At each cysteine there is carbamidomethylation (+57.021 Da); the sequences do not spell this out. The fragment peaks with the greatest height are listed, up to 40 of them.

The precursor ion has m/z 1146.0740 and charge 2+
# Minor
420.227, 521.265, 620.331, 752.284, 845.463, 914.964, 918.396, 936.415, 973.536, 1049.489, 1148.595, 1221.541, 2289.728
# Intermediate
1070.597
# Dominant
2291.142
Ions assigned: 420.227 y3, 521.265 y4, 620.331 y5, 845.463 y7, 973.536 y8, 1070.597 y9, 914.964 y16++, 752.284 b6, 936.415 b8, 1049.489 b9, 1221.541 b11, 918.396 b8-H2O, 2291.142 precursor
Assignment: SVEFECLALGDPKPQVTWSK
Chance of being right: 0.99
Chemical formula: C103H159N25O32S; Matched intensity: 97%; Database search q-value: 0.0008; Species: Mus musculus; Measured neutral mass: 2290.133 Da

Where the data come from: Species: Mus musculus. Sample details: material: sperm from caudal epididymis; time: 8 weeks old; multiplexed genotypes: Tmem232 knockout and wild type. The peptides come from proteins digested with trypsin. Source instrument: timsTOF Pro. The peak lists were processed by MaxQuant, which moves fragments of known charge to their 1+ m/z.